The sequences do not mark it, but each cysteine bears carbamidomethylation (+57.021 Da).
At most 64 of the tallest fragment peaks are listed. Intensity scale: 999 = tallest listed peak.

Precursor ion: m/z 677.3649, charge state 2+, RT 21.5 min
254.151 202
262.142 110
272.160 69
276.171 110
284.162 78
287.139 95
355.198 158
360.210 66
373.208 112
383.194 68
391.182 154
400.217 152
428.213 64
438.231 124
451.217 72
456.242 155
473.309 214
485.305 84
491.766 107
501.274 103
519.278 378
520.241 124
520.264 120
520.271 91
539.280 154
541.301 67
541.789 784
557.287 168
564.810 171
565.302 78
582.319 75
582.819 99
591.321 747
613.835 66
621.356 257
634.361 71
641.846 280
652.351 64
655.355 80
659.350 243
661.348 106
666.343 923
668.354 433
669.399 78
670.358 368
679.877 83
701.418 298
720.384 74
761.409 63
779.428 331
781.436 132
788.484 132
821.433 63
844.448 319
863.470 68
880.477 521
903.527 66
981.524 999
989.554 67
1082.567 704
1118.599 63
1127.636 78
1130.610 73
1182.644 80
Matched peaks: 254.151 -> b3-H2O, 262.142 -> y2, 272.160 -> b3, 276.171 -> internal FK, 355.198 -> b4-H2O, 373.208 -> b4, 391.182 -> y3, 456.242 -> b5-H2O, 519.278 -> y4, 520.241 -> internal FKED, 541.789 -> y9 2+, 557.287 -> b6-H2O, 582.319 -> y10-H2O 2+, 582.819 -> y10-H2O 2+ isotope, 591.321 -> y10 2+, 641.846 -> y11 2+, 666.343 -> y5, 668.354 -> parent-H2O 2+, 779.428 -> y6, 880.477 -> y7, 981.524 -> y8, 1082.567 -> y9
Peptide call: ATVTTTIFKEDK 0.99
Modifications: none | Monoisotopic mass: 1352.7187 Da | Error: -2.6 ppm | Intensity explained: 61% | Stretches of unproven order: D11-K12

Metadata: Sample: Flavobacterium sp. F52. Sample conditions: strain: DSM2064 (UW101); material: whole cells; medium: minimal A medium with xyloglucan. enzyme=trypsin. Instrument = Orbitrap Fusion.